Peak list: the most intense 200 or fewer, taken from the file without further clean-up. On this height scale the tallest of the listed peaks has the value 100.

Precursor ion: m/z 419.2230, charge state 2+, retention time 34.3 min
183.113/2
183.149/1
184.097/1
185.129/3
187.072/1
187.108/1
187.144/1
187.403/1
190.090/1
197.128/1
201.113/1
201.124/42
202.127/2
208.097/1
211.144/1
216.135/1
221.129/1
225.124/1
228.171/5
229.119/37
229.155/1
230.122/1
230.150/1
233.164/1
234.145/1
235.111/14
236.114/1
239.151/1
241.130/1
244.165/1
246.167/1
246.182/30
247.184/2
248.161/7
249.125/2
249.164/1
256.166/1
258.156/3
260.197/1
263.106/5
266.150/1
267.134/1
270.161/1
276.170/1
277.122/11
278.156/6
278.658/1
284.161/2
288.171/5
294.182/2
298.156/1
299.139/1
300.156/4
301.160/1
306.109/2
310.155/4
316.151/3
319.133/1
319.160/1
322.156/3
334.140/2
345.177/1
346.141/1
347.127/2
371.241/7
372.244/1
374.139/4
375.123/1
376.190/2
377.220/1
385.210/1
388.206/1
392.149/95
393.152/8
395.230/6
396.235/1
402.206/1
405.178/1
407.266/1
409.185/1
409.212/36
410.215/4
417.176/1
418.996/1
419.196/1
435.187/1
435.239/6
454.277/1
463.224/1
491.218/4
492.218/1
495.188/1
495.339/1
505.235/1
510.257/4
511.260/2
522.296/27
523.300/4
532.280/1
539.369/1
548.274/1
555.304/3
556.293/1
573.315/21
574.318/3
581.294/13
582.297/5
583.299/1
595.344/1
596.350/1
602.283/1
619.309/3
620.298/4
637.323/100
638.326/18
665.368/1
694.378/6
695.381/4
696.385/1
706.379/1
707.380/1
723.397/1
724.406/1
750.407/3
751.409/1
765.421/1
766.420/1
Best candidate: SIDLM(+31.99)VK
Chance of being right: 0.90
Molecular formula: C35H64N8O13S; Matched intensity: 71%; Cleavages seen: 5 of 6; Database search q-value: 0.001; Protein match: Small ribosomal subunit protein uS2 (rpsB, Q8KBK6); Location: 210-216; Neutral mass: 836.431 Da; Stretches of unproven order: V6-K7
Peak assignments: b(2)-H2O = 183.113; b(2) = 201.124; b(2) 13C = 202.127; y(2)-H2O = 228.171; int. ID = 229.119; y(2)-NH3 = 229.155; int. ID 13C = 230.122; int. M(+31.99)V-CO = 235.111; int. M(+31.99)V-CO 13C = 236.114; y(2) = 246.182; y(2) 13C = 247.184; int. LM(+31.99)-CO = 249.125; int. M(+31.99)V = 263.106; int. LM(+31.99) = 277.122; b(3) = 316.151; int. LM(+31.99)V = 376.190; int. DLM(+31.99) = 392.149; int. DLM(+31.99) 13C = 393.152; y(3) = 409.212; y(3) 13C = 410.215; int. DLM(+31.99)V = 491.218; int. DLM(+31.99)V 13C = 492.218; int. IDLM(+31.99) = 505.235; y(4) = 522.296; y(4) 13C = 523.300; y(5)-H2O = 619.309; y(5)-NH3 = 620.298; y(5) = 637.323; y(5) 13C = 638.326; y(6) = 750.407; y(6) 13C = 751.409

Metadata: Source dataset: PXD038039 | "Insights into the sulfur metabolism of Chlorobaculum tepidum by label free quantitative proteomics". Sample species: Chlorobaculum tepidum TLS. The sample: material: extracellular sulfur globules; time: 40 hours post incubation. The sample was digested using trypsin. The experiment used HCD for fragmentation.